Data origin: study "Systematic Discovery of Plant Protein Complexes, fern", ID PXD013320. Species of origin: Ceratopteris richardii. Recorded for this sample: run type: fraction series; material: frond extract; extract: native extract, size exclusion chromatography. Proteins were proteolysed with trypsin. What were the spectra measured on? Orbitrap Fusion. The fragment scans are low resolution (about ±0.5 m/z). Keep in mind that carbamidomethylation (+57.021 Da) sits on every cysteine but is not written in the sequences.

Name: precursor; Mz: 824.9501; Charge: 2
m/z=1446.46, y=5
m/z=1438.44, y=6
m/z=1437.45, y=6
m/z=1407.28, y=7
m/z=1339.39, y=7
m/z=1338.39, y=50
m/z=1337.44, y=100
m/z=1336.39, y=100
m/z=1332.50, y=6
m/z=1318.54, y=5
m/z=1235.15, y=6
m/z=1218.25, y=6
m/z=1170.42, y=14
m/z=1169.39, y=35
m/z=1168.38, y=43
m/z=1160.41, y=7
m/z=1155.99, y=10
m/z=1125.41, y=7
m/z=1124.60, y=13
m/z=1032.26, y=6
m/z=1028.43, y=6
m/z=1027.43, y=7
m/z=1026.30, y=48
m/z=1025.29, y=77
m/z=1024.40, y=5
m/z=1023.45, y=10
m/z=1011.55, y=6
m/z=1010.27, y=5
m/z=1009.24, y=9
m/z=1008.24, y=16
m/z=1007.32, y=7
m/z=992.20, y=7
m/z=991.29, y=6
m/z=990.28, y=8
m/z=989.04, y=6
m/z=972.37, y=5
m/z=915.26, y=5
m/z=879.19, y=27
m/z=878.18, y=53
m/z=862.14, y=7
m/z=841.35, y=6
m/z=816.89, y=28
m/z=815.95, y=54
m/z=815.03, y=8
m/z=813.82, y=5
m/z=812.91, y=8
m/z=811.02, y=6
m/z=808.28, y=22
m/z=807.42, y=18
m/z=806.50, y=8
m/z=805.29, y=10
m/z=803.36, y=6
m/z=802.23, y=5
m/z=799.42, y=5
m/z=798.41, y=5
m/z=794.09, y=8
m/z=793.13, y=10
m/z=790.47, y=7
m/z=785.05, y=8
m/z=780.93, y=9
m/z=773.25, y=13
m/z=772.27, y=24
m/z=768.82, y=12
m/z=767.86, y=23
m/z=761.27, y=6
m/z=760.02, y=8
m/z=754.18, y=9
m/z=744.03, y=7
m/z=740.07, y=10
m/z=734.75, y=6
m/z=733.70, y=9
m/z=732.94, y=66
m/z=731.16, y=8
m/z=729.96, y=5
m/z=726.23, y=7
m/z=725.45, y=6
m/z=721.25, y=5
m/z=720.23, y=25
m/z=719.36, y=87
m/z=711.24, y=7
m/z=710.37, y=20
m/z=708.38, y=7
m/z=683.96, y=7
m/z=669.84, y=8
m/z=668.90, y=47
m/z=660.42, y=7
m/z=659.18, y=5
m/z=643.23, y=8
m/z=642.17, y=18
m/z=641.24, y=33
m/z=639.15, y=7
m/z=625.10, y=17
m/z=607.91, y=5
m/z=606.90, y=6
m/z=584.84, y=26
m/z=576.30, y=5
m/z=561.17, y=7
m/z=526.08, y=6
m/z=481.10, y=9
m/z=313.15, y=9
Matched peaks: 641.24 y6; 754.18 y7; 841.35 y8; 1168.38 y11; 584.84 y11(2+); 1336.39 y13; 668.90 y13(2+); 1437.45 y14; 719.36 y14(2+); 767.86 y15(2+); 313.15 b3; 481.10 b5; 808.28 b8; 1008.24 b10; 526.08 y5-H2O; 1318.54 y13-H2O; 710.37 y14-H2O(2+); 561.17 b6-NH3; 878.18 b9-NH3; 990.28 b10-H2O; 815.95 parent-H2O(2+); 642.17 y6+i; 879.19 b9-NH3+i; 1009.24 b10+i; 1169.39 y11+i; 1337.44 y13+i; 1438.44 y14+i
Candidates:
* NPTPAPTESLPLLNGK: 99%
PTMs: none
Elemental formula: C73H121N19O24
Theoretical neutral mass: 1647.8832 Da
Precursor mass error: +1.5 ppm
Intensity explained: 49%
Neutral mass: 1647.886 Da
Residues the ladder does not order: P4-A5, P6-E8, P11-K16